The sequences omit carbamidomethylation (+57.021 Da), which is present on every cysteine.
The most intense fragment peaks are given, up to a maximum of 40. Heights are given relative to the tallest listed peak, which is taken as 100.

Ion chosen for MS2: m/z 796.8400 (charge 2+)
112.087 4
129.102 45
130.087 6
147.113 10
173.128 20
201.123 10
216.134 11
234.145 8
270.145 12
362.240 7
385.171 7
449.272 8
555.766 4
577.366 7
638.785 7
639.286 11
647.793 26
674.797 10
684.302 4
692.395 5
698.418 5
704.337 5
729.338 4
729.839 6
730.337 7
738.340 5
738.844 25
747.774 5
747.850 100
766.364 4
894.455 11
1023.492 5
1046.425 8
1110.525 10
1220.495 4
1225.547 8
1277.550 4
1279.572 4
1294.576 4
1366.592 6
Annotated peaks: y1-H2O = 129.10, y1-NH3 = 130.09, y1 = 147.11, a2 = 173.13, b2 = 201.12, internal-SK = 216.13, b3-H3PO4 = 270.15, y3 = 362.24, b4-H3PO4 = 385.17, y10++ = 555.77, y5 = 577.37, y12-H3PO4++ = 647.79, b13-H3PO4++ = 674.80, y6 = 692.40, y13-H3PO4++ = 704.34, precursor-H3PO4++ = 747.85, y8 = 894.46, y9 = 1023.49, y10 = 1110.53, b12-H3PO4 = 1220.50, y11 = 1225.55, y12-H3PO4 = 1294.58
Best hit: SLS[+79.9663]DSESDDSKSKK (98%)
PTMs: phosphorylation on S3 | Precursor error: +2.5 ppm | Backbone bonds with an ion: 9 of 13 | Source protein: Chromobox protein homolog 3 (CBX3, Q13185) | Position in protein: 93-106

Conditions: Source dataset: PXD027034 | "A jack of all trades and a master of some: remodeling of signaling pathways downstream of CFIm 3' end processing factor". The sample was sourced from Homo sapiens. Sample details: material: cultured cells (cell line). MS instrument: Q Exactive HF.